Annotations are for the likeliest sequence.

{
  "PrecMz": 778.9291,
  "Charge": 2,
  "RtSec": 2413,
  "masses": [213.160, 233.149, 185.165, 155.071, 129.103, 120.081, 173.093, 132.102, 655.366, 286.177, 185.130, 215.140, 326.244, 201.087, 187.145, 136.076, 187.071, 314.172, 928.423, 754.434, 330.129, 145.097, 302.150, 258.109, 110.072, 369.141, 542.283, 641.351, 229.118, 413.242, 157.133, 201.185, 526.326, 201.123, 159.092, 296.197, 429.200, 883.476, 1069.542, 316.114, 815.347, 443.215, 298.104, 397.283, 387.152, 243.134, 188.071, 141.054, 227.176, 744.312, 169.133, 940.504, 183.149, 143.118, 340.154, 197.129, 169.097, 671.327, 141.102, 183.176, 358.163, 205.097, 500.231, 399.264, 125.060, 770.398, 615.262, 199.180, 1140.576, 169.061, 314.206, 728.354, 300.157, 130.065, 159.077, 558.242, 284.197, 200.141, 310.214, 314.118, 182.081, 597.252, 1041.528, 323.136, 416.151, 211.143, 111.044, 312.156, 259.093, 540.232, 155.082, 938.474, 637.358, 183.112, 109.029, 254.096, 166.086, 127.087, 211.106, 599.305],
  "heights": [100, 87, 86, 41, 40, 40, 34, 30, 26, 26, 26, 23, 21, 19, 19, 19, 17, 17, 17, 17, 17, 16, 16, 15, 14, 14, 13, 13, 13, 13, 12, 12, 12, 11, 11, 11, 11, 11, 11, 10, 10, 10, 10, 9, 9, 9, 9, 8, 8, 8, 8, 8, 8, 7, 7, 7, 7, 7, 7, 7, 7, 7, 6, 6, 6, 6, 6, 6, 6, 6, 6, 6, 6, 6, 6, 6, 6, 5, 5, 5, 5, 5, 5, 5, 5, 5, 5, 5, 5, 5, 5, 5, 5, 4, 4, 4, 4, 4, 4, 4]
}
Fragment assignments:
132.102,y1
233.149,y2
213.160,b2
326.244,b3
397.283,b4
526.326,b5
655.366,b6
754.434,b7
883.476,b8
940.504,b9
1069.542,b10
1140.576,b11
215.140,y2-H2O
286.177,y3-H2O
399.264,y4-H2O
637.358,b6-H2O
185.165,a2
258.109,int GEA
298.104,int EGE-H2O
314.172,int IAE
316.114,int EGE
330.129,int AEE
358.163,int EEV
387.152,int EGEA
429.200,int AEEV
443.215,int IAEE
Peptide candidates:
  VIIAEEVEGEALATL [99%]
Elemental formula: C69H117N15O25
Monoisotopic mass: 1555.8345 Da
Share of listed intensity explained: 44%
Bond coverage: 12 of 14
Source protein: Chaperonin GroEL (groEL, A0A0K2G9S5)
Organism: Nitrospira moscoviensis
Observed mass: 1555.844 Da

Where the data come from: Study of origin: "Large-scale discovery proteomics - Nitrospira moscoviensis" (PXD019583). Sampled organism(s): Nitrospira moscoviensis. Conditions of this sample: strain: M-1; genome: NZ_CP011801.1; material: cells; medium: NOB mineral salts medium with nitrite; setting: membrane bioreactor, steady state; extract: membrane protein fraction (DDM solubilised). Enzymatic digestion was performed using chymotrypsin. The data come from Q Exactive.